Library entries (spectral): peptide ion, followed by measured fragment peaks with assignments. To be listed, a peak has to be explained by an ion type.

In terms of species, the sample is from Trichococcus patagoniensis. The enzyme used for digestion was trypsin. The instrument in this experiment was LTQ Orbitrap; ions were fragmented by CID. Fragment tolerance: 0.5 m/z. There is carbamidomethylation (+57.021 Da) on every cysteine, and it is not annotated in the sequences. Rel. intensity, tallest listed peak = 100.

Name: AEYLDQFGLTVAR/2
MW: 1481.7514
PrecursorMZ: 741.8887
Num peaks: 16
229.13 12 y(2)-NH3
246.05 58 y(2)
446.24 67 y(4)
477.16 18 b(4)
592.21 25 b(5)
616.24 85 y(6)
641.75 100 y(11)^2+
720.30 40 b(6)
732.73 18 precursor-H2O^2+
867.05 44 b(7)
924.47 16 b(8)
1006.41 40 y(9)
1037.20 93 b(9)
1119.43 24 y(10)
1138.41 16 b(10)
1308.43 11 b(12)
Probability correct: 99%

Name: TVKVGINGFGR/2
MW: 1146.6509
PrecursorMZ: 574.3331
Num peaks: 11
329.37 2 b(3)
428.33 42 b(4)
436.23 6 y(4)
474.22 91 y(9)^2+
550.44 15 y(5)
565.12 18 precursor-H2O^2+
598.29 9 b(6)
720.33 100 y(7)
819.32 85 y(8)
947.38 25 y(9)
973.51 3 b(10)
Probability correct: 99%

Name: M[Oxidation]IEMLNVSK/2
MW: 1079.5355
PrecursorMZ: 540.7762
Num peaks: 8
447.17 5 y(4)
502.97 8 b(4)-H2O
531.55 11 precursor-H2O^2+
560.04 77 y(5)
691.07 5 y(6)
820.21 57 y(7)
847.43 15 b(7)
933.31 100 y(8)
Probability correct: 99%

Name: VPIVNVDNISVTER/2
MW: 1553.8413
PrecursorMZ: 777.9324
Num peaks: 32
292.04 3 b(3)-H2O
310.23 9 b(3)
381.12 10 a(4)
405.26 18 y(3)
409.25 9 b(4)
506.11 10 b(5)-NH3
523.18 16 b(5)
591.33 36 y(5)
594.12 5 a(6)
622.25 18 b(6)
704.24 5 y(6)
728.45 68 y(13)^2+
737.21 19 b(7)
768.66 14 precursor-H2O^2+
818.29 24 y(7)
834.41 5 b(8)-NH3
851.26 5 b(8)
933.39 74 y(8)
934.42 8 y(8) isotope
936.41 3 a(9)
964.22 19 b(9)
1032.42 39 y(9)
1033.55 10 y(9) isotope
1129.43 4 y(10)-NH3
1132.45 12 b(11)-H2O
1133.28 4 b(11)-H2O isotope
1146.50 100 y(10)
1150.42 10 b(11)
1228.47 7 y(11)-NH3
1245.49 73 y(11)
1358.53 24 y(12)
1380.54 3 b(13)
Probability correct: 99%